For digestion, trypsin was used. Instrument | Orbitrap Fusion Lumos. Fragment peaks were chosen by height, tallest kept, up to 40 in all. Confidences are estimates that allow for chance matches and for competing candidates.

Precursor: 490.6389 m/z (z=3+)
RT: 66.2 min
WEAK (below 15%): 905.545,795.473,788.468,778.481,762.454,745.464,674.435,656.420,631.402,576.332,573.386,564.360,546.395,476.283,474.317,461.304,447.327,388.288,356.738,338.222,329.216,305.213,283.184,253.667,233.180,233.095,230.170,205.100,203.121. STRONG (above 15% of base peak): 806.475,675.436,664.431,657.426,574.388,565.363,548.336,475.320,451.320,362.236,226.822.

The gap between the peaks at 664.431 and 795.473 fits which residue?
The gap comes to 131.042. The residue that fits is methionine (M), residue mass 131.040.

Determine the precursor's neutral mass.
(m/z − 1.00728) × 3 = 1468.895 Da.

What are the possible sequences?
1. [TMTpro]-GLVTMVNK[TMTpro] 0.99

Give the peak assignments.
y2 at 565.363; b4 at 675.436; b4-H2O at 657.426; b2 at 475.320; b3 at 574.388; y1 at 451.320; y3 at 664.431; b5 at 806.475; b1 at 362.236; y2-NH3 at 548.336; cleaved tag at 305.213; a2 at 447.327; b5-H2O at 788.468; a5 at 778.481; a3 at 546.395; y4 at 795.473; int TM-CO at 205.100; int TM at 233.095; b6 at 905.545; y2++ at 283.184

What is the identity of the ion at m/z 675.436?
Ion: b4. m/z: 675.436. Corresponds to the first 4 residues (GLVT), charge 1+.

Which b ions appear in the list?
b1, b2, b3, b4, b5 and b6.